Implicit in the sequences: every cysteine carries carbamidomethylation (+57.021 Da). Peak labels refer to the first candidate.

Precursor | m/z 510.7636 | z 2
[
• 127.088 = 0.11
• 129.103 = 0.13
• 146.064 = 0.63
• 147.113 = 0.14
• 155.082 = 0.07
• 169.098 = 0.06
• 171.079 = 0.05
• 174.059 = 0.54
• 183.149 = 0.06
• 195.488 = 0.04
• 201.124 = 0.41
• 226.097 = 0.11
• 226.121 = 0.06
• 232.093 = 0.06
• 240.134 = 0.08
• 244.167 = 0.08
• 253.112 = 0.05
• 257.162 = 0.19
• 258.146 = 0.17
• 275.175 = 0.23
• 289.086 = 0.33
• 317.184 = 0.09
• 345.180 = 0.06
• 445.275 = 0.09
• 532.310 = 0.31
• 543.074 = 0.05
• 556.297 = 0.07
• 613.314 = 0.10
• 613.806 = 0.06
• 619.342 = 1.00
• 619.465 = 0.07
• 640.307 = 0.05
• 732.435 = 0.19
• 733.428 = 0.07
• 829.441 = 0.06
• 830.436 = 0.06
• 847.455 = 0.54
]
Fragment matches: y1-H2O (129.103); a1 (146.064); y1 (147.113); b1 (174.059); internal-LS (201.124); internal-SSG (232.093); y2-H2O (257.162); y2-NH3 (258.146); y2 (275.175); b2 (289.086); internal-LSSG (345.180); y4 (445.275); y5 (532.310); y6 (619.342); y7 (732.435); y8-H2O (829.441); y8-NH3 (830.436); y8 (847.455)
Hits:
- [+42.0106]-MDLSSGIQK | 90%
Precursor mass error: +16.5 ppm
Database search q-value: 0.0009
Measured neutral mass: 1019.513 Da
Residues whose order the peaks leave open: G6-I7

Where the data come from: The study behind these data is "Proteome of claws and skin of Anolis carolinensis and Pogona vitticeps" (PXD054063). Species listed for the study: Anolis carolinensis and Pogona vitticeps. Recorded for this sample: material: back skin. Proteins were proteolysed with trypsin. The instrument was Orbitrap Exploris 480, and the fragmentation method was HCD.